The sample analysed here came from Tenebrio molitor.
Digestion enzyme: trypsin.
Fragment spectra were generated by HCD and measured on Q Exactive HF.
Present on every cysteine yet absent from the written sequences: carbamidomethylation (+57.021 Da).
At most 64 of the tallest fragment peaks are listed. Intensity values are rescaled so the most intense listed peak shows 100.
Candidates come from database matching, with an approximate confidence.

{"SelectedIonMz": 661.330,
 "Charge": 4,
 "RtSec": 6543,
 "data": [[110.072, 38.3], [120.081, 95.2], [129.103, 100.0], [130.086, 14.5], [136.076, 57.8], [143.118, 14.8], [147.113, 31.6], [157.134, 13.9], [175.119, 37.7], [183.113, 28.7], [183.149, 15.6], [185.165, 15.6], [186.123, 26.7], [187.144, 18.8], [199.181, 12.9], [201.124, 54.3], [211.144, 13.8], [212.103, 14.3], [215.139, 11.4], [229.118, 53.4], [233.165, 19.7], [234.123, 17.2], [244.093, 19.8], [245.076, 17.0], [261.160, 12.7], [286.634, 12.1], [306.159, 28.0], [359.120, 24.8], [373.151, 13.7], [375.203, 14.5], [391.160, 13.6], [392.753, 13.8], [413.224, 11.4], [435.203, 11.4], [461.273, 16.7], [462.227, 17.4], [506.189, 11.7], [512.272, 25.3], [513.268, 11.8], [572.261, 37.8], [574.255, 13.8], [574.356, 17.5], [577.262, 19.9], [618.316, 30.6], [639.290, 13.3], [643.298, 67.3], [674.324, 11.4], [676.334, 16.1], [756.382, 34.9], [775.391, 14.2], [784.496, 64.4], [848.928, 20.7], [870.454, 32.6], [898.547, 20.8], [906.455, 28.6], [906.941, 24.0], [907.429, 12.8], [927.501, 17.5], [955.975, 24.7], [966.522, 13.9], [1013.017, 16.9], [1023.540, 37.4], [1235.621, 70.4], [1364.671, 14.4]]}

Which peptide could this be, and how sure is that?
LDENFLVDFGKEPDGPLLAHEMR 0.99

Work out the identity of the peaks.
120.081 immonium F, 1235.621 y11, 643.298 y5, 201.124 a2, 229.118 b2, 110.072 immonium H, 572.261 y4, 175.119 y1, 1023.540 y9, 756.382 y6, 618.316 y11^2, 306.159 y2, 186.123 internal GK, 512.272 y9^2, 359.120 internal DEN, 955.975 y17^2, 848.928 y15^2, 244.093 internal EN, 233.165 internal FL-CO, 245.076 internal DE, 183.149 internal PL-CO, 375.203 internal NFL, 1364.671 y12, 775.391 y14^2, 966.522 y8, 211.144 internal PL, 373.151 internal ENF-H2O, 391.160 internal ENF, 261.160 internal FL, 286.634 y4^2, 506.189 internal DENF, 674.324 y12-NH3^2, 435.203 y3